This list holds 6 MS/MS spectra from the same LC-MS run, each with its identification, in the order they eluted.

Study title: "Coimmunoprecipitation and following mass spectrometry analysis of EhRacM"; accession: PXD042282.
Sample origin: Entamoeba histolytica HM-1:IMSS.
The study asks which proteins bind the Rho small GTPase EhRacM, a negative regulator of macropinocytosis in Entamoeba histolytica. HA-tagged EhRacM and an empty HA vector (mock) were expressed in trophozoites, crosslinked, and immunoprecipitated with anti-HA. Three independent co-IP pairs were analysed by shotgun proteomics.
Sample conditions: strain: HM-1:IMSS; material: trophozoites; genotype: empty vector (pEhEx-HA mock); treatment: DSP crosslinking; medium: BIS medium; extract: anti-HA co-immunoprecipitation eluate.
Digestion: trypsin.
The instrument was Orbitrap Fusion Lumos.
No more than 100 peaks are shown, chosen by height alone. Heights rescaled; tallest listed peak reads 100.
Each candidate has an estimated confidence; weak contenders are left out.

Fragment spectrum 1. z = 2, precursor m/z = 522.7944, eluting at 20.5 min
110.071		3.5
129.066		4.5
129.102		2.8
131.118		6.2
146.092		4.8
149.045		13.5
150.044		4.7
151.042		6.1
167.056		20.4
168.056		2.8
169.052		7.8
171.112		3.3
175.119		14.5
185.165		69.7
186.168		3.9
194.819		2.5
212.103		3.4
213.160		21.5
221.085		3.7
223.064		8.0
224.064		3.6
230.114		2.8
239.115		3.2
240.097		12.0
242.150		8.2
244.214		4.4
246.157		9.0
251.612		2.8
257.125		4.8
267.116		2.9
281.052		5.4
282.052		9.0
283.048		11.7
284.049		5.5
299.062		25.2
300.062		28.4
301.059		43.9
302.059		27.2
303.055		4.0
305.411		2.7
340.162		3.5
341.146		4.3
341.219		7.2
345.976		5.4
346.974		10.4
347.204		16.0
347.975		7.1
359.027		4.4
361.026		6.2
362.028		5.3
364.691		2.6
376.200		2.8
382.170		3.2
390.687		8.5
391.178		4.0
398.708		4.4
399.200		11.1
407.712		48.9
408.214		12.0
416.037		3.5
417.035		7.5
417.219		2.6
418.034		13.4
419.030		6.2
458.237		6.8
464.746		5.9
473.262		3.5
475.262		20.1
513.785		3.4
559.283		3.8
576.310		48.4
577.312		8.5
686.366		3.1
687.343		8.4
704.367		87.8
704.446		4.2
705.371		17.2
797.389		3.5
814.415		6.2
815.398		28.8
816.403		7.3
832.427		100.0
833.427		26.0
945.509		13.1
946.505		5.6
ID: VLQQTQTAR (prob. 99%)
Mods: none
Monoisotopic mass: 1043.5724 Da
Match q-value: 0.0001
Observed mass: 1043.574 Da
Peak annotations:
mz,ion
175.119,y1
185.165,a2
186.168,a2 isotope
212.103,internal QT-H2O
213.160,b2
230.114,internal QT
242.150,internal LQ
246.157,y2
257.125,internal QQ
341.219,b3
347.204,y3
407.712,y7-H2O++
408.214,y7-H2O++ isotope
458.237,y4-NH3
464.746,y8-NH3++
473.262,y8++
475.262,y4
513.785,precursor-H2O++
559.283,y5-NH3
576.310,y5
577.312,y5 isotope
687.343,y6-NH3
704.367,y6
705.371,y6 isotope
814.415,y7-H2O
815.398,y7-NH3
816.403,y7-NH3 isotope
832.427,y7
833.427,y7 isotope
945.509,y8
946.505,y8 isotope

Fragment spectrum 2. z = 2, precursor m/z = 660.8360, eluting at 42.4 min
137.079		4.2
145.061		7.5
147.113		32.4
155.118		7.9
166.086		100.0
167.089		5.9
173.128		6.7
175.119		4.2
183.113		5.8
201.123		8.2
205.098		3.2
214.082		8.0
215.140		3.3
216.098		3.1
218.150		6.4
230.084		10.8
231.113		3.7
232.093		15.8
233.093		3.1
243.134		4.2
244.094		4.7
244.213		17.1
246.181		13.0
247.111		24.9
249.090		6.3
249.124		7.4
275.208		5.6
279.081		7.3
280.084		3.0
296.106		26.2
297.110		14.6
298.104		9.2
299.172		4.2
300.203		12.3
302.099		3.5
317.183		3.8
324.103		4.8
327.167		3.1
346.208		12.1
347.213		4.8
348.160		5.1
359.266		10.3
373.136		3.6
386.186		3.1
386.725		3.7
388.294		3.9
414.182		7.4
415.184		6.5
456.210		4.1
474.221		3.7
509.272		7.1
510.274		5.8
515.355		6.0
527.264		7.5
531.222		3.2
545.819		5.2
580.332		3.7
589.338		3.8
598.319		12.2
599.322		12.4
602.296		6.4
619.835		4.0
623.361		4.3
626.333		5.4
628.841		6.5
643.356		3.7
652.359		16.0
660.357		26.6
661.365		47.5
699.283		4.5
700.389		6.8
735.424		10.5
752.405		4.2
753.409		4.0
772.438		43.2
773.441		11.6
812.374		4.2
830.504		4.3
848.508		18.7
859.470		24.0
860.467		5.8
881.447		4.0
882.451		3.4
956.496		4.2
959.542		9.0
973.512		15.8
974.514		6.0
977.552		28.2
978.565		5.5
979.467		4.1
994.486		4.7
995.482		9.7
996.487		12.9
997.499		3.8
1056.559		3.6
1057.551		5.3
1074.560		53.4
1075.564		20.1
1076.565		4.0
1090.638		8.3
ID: VM(ox)TNSPC(cam)GVLVK (prob. 99%)
Mods: oxidation on M2 and carbamidomethylation on C7
Monoisotopic mass: 1319.6577 Da
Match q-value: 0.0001
Observed mass: 1319.657 Da
Peak annotations:
mz,ion
147.113,y1
183.113,b2-CH4SO
246.181,y2
247.111,b2
348.160,b3
359.266,y3
386.725,y7++
414.182,internal PC(cam)GV
515.355,y5
527.264,internal PC(cam)GVL
531.222,b5-H2O
602.296,y11-H2O++
626.333,internal PC(cam)GVLV
628.841,precursor-CH4SO++
772.438,y7
773.441,y7 isotope
859.470,y8
860.467,y8 isotope
973.512,y9
974.514,y9 isotope
1056.559,y10-H2O
1074.560,y10
1075.564,y10 isotope
1076.565,y10 2nd isotope

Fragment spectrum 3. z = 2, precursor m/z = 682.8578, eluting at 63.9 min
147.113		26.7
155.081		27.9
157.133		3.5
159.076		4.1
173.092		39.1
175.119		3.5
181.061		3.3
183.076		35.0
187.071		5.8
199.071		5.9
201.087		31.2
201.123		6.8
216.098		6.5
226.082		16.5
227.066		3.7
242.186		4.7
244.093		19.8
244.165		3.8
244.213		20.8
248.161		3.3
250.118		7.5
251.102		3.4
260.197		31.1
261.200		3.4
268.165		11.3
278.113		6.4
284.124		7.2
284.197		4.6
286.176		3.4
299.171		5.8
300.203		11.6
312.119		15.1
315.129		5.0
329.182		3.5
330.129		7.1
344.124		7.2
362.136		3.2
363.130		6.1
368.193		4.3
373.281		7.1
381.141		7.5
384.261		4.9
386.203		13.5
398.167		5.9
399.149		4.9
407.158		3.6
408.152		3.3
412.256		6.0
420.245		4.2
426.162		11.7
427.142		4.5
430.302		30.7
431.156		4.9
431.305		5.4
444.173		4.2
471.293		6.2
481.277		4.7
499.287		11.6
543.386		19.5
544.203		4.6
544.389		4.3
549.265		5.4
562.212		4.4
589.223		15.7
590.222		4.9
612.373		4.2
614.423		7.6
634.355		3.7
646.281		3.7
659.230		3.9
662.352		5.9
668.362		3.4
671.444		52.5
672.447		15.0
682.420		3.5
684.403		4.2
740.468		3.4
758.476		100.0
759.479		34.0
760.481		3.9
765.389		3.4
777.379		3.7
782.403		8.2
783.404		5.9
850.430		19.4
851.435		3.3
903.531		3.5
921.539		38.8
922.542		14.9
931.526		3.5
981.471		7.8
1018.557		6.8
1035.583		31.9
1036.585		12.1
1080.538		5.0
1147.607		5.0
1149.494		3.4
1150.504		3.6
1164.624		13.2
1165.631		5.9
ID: EAENYSGALGILK (prob. 99%)
Mods: none
Monoisotopic mass: 1363.6983 Da
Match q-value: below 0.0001
Observed mass: 1363.701 Da
Peak annotations:
mz,ion
147.113,y1
173.092,a2
183.076,b2-H2O
201.087,b2
216.098,internal SGA
226.082,internal EN-H2O
242.186,y2-H2O
244.093,internal EN
250.118,internal NY-CO
251.102,internal YS
260.197,y2
261.200,y2 isotope
278.113,internal NY
284.197,internal LGI
299.171,internal GALG
312.119,b3-H2O
315.129,internal AEN
329.182,internal SGAL
330.129,b3
373.281,y3
407.158,internal ENY
426.162,b4-H2O
427.142,b4-NH3
430.302,y4
431.305,y4 isotope
444.173,b4
543.386,y5
544.389,y5 isotope
589.223,b5-H2O
590.222,b5-H2O isotope
614.423,y6
671.444,y7
672.447,y7 isotope
740.468,y8-H2O
758.476,y8
759.479,y8 isotope
760.481,y8 2nd isotope
903.531,y9-H2O
921.539,y9
922.542,y9 isotope
1018.557,y10-NH3
1035.583,y10
1036.585,y10 isotope
1147.607,y11-NH3
1164.624,y11
1165.631,y11 isotope
Probably co-isolated: SKFDAIDADADINTFATTK (3+, m/z 682.00): y2 248.161, y4 420.245, b5 549.265, b6 662.352, y6 668.362, b7 777.379, y7 782.403

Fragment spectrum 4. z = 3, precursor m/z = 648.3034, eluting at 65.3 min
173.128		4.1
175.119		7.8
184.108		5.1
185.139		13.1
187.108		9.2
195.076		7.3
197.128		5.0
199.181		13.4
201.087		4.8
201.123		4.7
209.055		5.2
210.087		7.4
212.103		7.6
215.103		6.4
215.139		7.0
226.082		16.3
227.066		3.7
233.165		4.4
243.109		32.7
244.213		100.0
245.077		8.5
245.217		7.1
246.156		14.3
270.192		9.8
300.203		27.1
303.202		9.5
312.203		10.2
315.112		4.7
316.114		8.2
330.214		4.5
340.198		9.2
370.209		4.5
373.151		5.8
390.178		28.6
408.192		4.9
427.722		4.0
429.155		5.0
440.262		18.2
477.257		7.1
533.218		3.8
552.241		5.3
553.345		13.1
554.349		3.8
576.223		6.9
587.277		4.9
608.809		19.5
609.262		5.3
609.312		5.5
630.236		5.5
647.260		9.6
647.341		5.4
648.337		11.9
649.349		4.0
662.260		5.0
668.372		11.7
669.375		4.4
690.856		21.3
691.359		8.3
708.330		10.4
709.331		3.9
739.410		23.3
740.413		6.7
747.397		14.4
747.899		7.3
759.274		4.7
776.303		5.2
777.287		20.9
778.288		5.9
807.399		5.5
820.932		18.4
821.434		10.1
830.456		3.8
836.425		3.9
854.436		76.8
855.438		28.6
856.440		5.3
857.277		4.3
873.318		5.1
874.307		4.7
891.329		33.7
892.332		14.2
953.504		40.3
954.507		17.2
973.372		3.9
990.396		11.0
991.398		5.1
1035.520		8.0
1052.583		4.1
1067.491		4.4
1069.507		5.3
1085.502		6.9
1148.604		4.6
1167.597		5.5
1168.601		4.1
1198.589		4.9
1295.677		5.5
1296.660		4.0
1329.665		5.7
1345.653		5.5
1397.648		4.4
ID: NPGC(cam)FAEDVVDADIHGVK (prob. 99%)
Mods: carbamidomethylation on C4
Monoisotopic mass: 1941.8891 Da
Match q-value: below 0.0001
Observed mass: 1941.888 Da
Peak annotations:
mz,ion
184.108,a2
195.076,b2-NH3
212.103,b2
303.202,y3
315.112,internal PGC(cam)
316.114,internal AED
370.209,y7++
427.722,y8++
429.155,b4
440.262,y4
477.257,y9++
533.218,internal PGC(cam)FA
553.345,y5
554.349,y5 isotope
576.223,b5
630.236,b6-NH3
662.260,internal PGC(cam)FAE
668.372,y6
669.375,y6 isotope
739.410,y7
740.413,y7 isotope
759.274,b7-NH3
776.303,b7
836.425,y8-H2O
854.436,y8
855.438,y8 isotope
856.440,y8 2nd isotope
873.318,b8-H2O
874.307,b8-NH3
891.329,b8
892.332,b8 isotope
953.504,y9
954.507,y9 isotope
973.372,b9-NH3
990.396,b9
991.398,b9 isotope
1052.583,y10
1167.597,y11
1168.601,y11 isotope

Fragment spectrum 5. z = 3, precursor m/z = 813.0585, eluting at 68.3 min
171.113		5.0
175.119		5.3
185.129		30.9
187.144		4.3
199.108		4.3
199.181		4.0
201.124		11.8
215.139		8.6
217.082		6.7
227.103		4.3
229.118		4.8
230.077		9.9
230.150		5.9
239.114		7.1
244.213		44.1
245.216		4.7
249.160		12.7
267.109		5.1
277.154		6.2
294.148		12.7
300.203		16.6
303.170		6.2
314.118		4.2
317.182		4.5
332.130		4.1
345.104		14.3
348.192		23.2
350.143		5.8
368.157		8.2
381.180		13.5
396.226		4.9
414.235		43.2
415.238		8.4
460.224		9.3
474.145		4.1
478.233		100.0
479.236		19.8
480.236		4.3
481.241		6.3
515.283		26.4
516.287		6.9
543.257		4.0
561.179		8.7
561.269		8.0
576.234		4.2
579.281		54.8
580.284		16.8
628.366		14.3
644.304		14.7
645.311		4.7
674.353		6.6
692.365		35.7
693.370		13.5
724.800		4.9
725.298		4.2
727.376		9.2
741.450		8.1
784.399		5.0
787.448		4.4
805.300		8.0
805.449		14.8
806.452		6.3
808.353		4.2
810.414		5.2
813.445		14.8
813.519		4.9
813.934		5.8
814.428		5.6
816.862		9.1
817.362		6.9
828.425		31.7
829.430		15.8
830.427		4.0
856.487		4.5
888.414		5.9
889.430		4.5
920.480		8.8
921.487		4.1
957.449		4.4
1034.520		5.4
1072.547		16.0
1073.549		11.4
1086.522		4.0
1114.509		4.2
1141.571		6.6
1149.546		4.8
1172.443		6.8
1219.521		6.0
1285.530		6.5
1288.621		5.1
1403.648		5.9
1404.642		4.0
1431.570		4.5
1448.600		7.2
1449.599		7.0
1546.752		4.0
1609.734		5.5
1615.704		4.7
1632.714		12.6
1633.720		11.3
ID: ALYIEHTPFSEDNDLLTPSM(ox)K (prob. 99%)
Mods: oxidation on M20
Monoisotopic mass: 2436.1519 Da
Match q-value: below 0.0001
Observed mass: 2436.154 Da
Peak annotations:
mz,ion
171.113,internal TP-CO
185.129,b2
187.144,internal LT-CO
199.108,internal TP
201.124,internal DL-CO
215.139,internal LT
217.082,internal SE
229.118,internal DL
230.077,internal DN
230.150,y2-CH4SO
239.114,internal HT
249.160,internal LY-CO
267.109,internal EH
277.154,internal LY
294.148,y2
314.118,internal PSM(ox)-H2O
317.182,y3-CH4SO
332.130,internal PSM(ox)
345.104,internal DND
348.192,b3
350.143,internal EHT-H2O
368.157,internal EHT
381.180,y3
414.235,y4-CH4SO
415.238,y4-CH4SO isotope
460.224,y4-H2O
474.145,internal EDND
478.233,y4
479.236,y4 isotope
480.236,y4 2nd isotope
481.241,internal IEHT
515.283,y5-CH4SO
516.287,y5-CH4SO isotope
543.257,internal YIEH
561.269,y5-H2O
576.234,internal PFSED
579.281,y5
580.284,y5 isotope
628.366,y6-CH4SO
674.353,y6-H2O
692.365,y6
693.370,y6 isotope
727.376,b6
741.450,y7-CH4SO
805.449,y7
806.452,y7 isotope
808.353,b14-NH3++
810.414,b7-H2O
816.862,b14++
817.362,b14++ isotope
828.425,b7
829.430,b7 isotope
830.427,b7 2nd isotope
920.480,y8
921.487,y8 isotope
1034.520,y9
1072.547,b9
1073.549,b9 isotope
1141.571,b10-H2O
1149.546,y10
1288.621,b11
1403.648,b12
1404.642,b12 isotope
1609.734,y14
1615.704,b14-NH3
1632.714,b14
1633.720,b14 isotope

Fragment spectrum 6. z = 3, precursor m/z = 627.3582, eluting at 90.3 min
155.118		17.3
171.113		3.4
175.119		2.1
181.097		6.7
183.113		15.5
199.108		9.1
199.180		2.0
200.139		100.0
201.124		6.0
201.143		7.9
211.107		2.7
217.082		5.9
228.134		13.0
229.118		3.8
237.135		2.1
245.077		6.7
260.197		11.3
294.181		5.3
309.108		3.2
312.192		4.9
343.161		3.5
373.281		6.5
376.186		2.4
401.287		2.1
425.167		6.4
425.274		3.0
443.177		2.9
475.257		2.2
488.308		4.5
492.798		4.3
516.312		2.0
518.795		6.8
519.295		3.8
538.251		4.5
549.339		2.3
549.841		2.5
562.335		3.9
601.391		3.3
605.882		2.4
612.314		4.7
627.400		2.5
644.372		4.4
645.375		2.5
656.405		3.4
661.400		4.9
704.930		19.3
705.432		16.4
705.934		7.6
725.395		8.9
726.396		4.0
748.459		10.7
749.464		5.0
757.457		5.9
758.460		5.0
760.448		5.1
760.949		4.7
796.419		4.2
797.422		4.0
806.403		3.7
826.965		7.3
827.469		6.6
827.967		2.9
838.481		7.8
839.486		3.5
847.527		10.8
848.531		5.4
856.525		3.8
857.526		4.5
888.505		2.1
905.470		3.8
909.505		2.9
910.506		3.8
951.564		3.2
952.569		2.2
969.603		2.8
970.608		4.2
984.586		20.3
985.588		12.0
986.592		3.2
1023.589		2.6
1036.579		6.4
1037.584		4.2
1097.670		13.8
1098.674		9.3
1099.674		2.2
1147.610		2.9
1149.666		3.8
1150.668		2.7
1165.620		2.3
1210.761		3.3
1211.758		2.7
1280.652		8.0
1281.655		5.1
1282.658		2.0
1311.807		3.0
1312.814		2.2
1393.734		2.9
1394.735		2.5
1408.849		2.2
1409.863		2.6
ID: NIDEPTILHVFIDIIK (prob. 99%)
Mods: none
Monoisotopic mass: 1879.0455 Da
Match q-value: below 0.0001
Observed mass: 1879.053 Da
Peak annotations:
mz,ion
171.113,internal PT-CO
181.097,internal PT-H2O
199.108,internal PT
200.139,a2
201.124,internal ID-CO
201.143,a2 isotope
211.107,b2-NH3
217.082,internal DE-CO
228.134,b2
229.118,internal ID
237.135,internal HV
245.077,internal DE
260.197,y2
294.181,internal PTI-H2O
312.192,internal PTI
343.161,b3
373.281,y3
376.186,internal FID
425.274,internal PTIL
443.177,internal DEPT
475.257,internal VFID
488.308,y4
492.798,y8++
549.339,y9++
549.841,y9++ isotope
562.335,internal PTILH
601.391,y5
605.882,y10++
656.405,y11++
661.400,internal PTILHV
704.930,y12++
705.432,y12++ isotope
705.934,y12++ 2nd isotope
748.459,y6
749.464,y6 isotope
760.448,y13-H2O++
760.949,y13-H2O++ isotope
826.965,y14++
827.469,y14++ isotope
827.967,y14++ 2nd isotope
847.527,y7
848.531,y7 isotope
984.586,y8
985.588,y8 isotope
986.592,y8 2nd isotope
1097.670,y9
1098.674,y9 isotope
1099.674,y9 2nd isotope
1210.761,y10
1211.758,y10 isotope
1311.807,y11
1312.814,y11 isotope
1408.849,y12
1409.863,y12 isotope